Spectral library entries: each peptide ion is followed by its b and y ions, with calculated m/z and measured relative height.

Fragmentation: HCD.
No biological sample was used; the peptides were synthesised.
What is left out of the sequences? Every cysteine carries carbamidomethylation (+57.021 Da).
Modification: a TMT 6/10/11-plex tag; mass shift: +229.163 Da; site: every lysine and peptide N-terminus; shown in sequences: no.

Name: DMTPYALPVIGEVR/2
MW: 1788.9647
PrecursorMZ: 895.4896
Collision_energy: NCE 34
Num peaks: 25
175.119 23 y(1)+
274.187 47 y(2)+
345.197 57 b(1)+
403.230 2 y(3)+
460.251 9 y(4)+
476.238 53 b(2)+
573.336 5 y(5)+
577.285 100 b(3)+
672.404 2 y(6)+
674.338 1 b(4)+
769.457 41 y(7)+
837.401 15 b(5)+
882.541 16 y(8)+
908.439 40 b(6)+
953.578 10 y(9)+
1021.523 45 b(7)+
1116.641 6 y(10)+
1213.694 86 y(11)+
1217.644 7 b(9)+
1314.742 16 y(12)+
1330.728 3 b(10)+
1387.749 1 b(11)+
1445.782 16 y(13)+
1516.792 5 b(12)+
1615.860 2 b(13)+

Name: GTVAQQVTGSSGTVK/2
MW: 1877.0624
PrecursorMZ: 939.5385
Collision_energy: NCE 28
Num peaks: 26
287.192 8 b(1)+
376.276 100 y(1)+
388.239 26 b(2)+
475.344 23 y(2)+
487.308 56 b(3)+
558.345 47 b(4)+
576.392 8 y(3)+
633.413 32 y(4)+
686.403 65 b(5)+
720.445 28 y(5)+
807.477 21 y(6)+
814.462 61 b(6)+
864.499 63 y(7)+
913.530 85 b(7)+
965.547 100 y(8)+
1014.578 35 b(8)+
1064.615 53 y(9)+
1071.600 12 b(9)+
1158.632 14 b(10)+
1192.673 40 y(10)+
1245.664 15 b(11)+
1320.732 32 y(11)+
1391.769 34 y(12)+
1403.733 21 b(13)+
1490.838 11 y(13)+
1502.801 30 b(14)+

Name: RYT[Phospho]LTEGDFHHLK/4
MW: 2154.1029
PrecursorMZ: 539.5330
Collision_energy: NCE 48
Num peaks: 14
193.639 24 b(1)++
275.171 4 b(2)++
313.713 23 y(3)++
365.678 1 b(3)++
376.276 100 y(1)+
382.242 3 y(4)++
386.271 16 b(1)+
489.360 90 y(2)+
549.335 3 b(2)+
623.289 3 b(8)++
626.419 21 y(3)+
656.846 2 y(9)++
763.478 2 y(4)+
1130.544 4 b(7)+

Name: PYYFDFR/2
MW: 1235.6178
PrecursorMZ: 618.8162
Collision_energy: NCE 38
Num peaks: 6
175.119 15 y(1)+
322.187 100 y(2)+
490.286 8 b(2)+
653.350 8 b(3)+
800.418 2 b(4)+
915.445 18 b(5)+

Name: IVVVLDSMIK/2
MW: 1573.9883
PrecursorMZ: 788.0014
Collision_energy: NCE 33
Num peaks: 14
343.254 96 b(1)+
376.276 71 y(1)+
442.323 93 b(2)+
541.391 68 b(3)+
640.460 72 b(4)+
707.432 69 y(4)+
822.459 38 y(5)+
868.570 40 b(6)+
935.543 66 y(6)+
955.603 14 b(7)+
1034.612 53 y(7)+
1133.680 52 y(8)+
1199.727 13 b(9)+
1232.749 100 y(9)+